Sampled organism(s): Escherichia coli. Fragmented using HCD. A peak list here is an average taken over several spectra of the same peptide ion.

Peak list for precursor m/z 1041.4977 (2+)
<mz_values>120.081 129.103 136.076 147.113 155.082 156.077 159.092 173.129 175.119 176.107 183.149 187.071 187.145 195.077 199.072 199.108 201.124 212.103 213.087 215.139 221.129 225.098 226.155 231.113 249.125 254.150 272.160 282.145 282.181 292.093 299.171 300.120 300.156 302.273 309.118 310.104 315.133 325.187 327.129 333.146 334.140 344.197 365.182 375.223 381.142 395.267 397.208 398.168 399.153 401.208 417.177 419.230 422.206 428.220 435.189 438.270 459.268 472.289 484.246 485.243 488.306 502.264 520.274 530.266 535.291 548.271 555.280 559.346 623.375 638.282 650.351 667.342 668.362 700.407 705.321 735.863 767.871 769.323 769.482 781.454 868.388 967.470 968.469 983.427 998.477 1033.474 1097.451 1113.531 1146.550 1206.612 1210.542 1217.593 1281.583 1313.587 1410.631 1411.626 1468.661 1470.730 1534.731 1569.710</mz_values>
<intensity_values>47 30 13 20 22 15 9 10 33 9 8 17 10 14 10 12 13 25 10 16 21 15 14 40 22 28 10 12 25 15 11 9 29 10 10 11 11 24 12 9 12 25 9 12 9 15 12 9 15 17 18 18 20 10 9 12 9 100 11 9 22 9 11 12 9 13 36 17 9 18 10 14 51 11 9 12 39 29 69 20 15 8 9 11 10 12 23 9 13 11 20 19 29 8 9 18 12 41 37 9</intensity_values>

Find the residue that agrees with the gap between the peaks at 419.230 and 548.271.
They sit 129.041 apart, and that matches glutamate (E) (residue mass 129.043).

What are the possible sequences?
FTLGEPGVALNDVMTDM[+15.9949]QK
Conf.: 99%

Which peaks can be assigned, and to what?
120.081 → immonium F
129.103 → y1-18
147.113 → y1
221.129 → a2
231.113 → b2-18
249.125 → b2
254.150 → int(PGV)
272.160 → int(TLG)
282.145 → int(LGE-18)
299.171 → int(ALN)
300.156 → int(LGE)
325.187 → int(PGVA)
344.197 → b3-18
397.208 → int(LGEP)
401.208 → int(TLGE)
419.230 → b4
422.206 → y3
438.270 → int(PGVAL)
520.274 → a5
530.266 → b5-18
548.271 → b5
638.282 → y5
705.321 → y6-64
735.863 → y14-64^2+
767.871 → y14^2+
769.323 → y6
868.388 → y7
983.427 → y8
1033.474 → y9-64
1097.451 → y9
1146.550 → y10-64
1210.542 → y10
1217.593 → y11-64
1281.583 → y11
1470.730 → y14-64
1534.731 → y14